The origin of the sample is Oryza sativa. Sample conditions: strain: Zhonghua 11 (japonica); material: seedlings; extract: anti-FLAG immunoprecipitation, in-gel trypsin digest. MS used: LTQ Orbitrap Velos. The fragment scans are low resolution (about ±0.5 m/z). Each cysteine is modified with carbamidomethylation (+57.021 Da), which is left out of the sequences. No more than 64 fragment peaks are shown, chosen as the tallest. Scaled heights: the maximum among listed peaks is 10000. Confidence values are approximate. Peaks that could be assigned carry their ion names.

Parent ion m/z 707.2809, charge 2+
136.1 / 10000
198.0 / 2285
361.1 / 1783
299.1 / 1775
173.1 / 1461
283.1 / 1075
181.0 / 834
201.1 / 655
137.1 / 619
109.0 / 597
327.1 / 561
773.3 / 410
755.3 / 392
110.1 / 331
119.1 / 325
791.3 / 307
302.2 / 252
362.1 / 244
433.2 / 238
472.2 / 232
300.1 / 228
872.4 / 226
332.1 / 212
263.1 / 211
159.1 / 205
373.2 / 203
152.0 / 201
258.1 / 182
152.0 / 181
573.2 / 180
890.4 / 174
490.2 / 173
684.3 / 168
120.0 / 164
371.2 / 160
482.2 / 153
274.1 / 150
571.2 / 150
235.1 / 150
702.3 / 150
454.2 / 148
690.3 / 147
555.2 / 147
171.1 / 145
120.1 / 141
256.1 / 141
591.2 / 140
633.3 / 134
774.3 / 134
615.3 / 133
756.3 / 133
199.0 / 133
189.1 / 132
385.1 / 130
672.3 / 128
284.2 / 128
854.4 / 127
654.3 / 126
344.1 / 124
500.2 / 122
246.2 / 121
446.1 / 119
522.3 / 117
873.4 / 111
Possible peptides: unassigned
Neutral mass: 1412.547 Da